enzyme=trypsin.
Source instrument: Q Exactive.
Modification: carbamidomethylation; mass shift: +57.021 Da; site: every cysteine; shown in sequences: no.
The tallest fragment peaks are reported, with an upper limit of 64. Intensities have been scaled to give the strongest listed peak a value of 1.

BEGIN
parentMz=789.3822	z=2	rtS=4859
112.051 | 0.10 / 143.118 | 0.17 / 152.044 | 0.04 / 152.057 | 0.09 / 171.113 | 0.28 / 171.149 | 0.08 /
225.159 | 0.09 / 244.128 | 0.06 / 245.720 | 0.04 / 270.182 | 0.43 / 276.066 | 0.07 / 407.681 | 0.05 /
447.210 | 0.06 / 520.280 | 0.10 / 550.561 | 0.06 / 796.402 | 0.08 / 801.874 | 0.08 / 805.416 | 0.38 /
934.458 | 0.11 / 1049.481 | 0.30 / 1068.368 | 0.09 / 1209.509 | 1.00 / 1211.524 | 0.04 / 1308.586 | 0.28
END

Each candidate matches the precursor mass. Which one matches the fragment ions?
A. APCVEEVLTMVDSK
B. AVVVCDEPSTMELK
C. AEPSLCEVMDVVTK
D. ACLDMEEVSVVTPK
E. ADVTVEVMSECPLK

Chosen: B (AVVVCDEPSTMELK). Ion types: b and y; matched: 0 for A, 8 for B, 0 for C, 0 for D and 0 for E.

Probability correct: 95%
Fragment assignments: {"a2": 143.118, "b2": 171.113, "b3": 270.182, "internal-CD": 276.066, "y4": 520.280, "y7": 805.416, "y8": 934.458, "y9": 1049.481, "y10": 1209.509, "y11": 1308.586}